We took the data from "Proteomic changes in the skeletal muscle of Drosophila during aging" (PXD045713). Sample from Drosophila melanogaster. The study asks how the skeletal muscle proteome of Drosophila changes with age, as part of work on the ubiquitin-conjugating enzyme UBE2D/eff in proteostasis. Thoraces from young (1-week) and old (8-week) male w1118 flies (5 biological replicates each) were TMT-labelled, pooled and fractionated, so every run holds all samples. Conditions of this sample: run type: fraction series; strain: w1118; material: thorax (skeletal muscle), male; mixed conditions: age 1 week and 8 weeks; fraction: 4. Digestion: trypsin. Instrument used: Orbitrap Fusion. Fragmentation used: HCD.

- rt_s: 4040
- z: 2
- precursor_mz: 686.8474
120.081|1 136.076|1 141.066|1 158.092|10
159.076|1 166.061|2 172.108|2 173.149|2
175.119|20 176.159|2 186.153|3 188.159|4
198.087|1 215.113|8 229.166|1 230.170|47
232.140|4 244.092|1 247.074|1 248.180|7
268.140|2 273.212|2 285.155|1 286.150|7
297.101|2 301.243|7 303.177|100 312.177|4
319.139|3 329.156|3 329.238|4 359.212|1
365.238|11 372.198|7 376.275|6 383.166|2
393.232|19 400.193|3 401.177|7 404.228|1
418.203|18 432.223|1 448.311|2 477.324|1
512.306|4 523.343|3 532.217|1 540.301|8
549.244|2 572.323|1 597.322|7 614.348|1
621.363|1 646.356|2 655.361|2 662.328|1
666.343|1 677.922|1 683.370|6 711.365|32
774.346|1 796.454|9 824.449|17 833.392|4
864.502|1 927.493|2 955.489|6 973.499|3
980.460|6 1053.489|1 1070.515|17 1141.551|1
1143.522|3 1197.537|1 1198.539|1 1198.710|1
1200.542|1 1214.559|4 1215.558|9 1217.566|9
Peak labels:
175.12  y1 +R
232.14  y2 +G
303.18  y3 +A
418.20  y4 +D
549.24  y5 +M
662.33  y6 +L
833.39  y8 +GN
980.46  y9 +F
393.23  b1 +(tmt)-Y
540.30  b2 +F
597.32  b3 +G
711.37  b4 +N
824.45  b5 +L
955.49  b6 +M
1070.52  b7 +D
1141.55  b8 +A
158.09  y1-NH3
215.11  y2-NH3
286.15  y3-NH3
400.19  y4-H2O
401.18  y4-NH3
532.22  y5-NH3
1053.49  b7-NH3
365.24  a1
512.31  a2
683.37  a4
796.45  a5
927.49  a6
244.09  internal-DAG
247.07  internal-MD
285.16  internal-GNL
319.14  internal-FGN
432.22  internal-FGNL
120.08  imm(F)
136.08  imm(Y)
230.17  tag ion
Putative peptide: (tmt)-YFGNLMDAGR (prob. 0.99)
PTMs: a TMT 6/10/11-plex tag on the N-terminus; Monoisotopic mass: 1371.6808 Da; Error: -0.4 ppm; Cleavages seen: 9 of 9; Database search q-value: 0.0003; Protein: Phosphoglucomutase 1 (Pgm1, Q9VUY9); Species: Drosophila melanogaster; Order not fixed by the main ion series: none